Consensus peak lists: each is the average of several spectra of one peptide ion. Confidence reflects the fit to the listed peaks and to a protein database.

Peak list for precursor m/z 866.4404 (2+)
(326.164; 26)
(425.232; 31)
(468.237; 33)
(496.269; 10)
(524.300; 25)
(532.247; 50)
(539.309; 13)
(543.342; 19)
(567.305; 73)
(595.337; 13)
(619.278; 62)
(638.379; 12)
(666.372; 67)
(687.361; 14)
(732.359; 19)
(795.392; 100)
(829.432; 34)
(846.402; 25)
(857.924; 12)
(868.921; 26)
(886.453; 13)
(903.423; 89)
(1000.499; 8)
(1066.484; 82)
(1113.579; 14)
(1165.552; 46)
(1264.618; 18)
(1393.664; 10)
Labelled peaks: y14++ at 795.39; y8 at 903.42; y9 at 1066.48; b6 at 567.31; b7 at 666.37; y5 at 619.28; y4 at 532.25; y10 at 1165.55; b8 at 829.43; b5 at 468.24; int PVEV at 425.23; int PVE at 326.16; int PVEVV at 524.30; y7 at 846.40; y6 at 732.36; y11 at 1264.62; b11 at 1113.58; int PVEVVY at 687.36; b9 at 886.45; a6 at 539.31; a7 at 638.38; y12 at 1393.66; b10 at 1000.50
Call: AAPVEVVYGNISPEMR (confident)
Modifications: none | Formula: C76H122N20O24S | Theoretical neutral mass: 1730.8662 Da | Cleavages seen: 10 of 15

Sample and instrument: The sample was sourced from Zea mays. Method used for fragmentation: CID.